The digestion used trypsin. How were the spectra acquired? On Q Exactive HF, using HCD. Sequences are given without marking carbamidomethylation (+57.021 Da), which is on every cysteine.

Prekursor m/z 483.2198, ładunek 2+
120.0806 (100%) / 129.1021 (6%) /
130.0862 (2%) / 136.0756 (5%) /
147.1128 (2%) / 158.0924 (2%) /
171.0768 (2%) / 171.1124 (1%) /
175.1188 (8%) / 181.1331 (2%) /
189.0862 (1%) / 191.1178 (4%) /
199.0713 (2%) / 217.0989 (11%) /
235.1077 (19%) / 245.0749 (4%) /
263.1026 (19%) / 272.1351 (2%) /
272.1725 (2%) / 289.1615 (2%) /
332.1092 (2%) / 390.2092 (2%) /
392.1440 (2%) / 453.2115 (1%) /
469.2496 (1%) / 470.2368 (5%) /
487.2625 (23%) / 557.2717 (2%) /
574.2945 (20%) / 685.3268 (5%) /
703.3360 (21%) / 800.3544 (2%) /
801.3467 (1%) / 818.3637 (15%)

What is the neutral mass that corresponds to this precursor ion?
964.425 Da, the result of (m/z minus 1.00728) times 2.

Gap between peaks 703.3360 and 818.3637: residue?
A difference of 115.0277 is observed; it matches aspartate (D), residue mass 115.0269.

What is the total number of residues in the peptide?
Length: 8 residues.

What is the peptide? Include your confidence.
1. FDESPTNR	0.99

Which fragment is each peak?
120.0806 (immonium F) | 158.0924 (y_1-NH3) | 175.1188 (y_1) | 235.1077 (a_2) | 245.0749 (int DE) | 263.1026 (b_2) | 272.1351 (y_2-NH3) | 289.1615 (y_2) | 332.1092 (int DES) | 390.2092 (y_3) | 392.1440 (b_3) | 469.2496 (y_4-H2O) | 470.2368 (y_4-NH3) | 487.2625 (y_4) | 557.2717 (y_5-NH3) | 574.2945 (y_5) | 685.3268 (y_6-H2O) | 703.3360 (y_6) | 800.3544 (y_7-H2O) | 818.3637 (y_7)

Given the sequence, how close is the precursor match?
Using the theoretical m/z of 483.2198, one obtains an error of 0.0 ppm.

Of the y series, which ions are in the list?
y1, y2, y3, y4, y5, y6 and y7.

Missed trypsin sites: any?
No site was missed.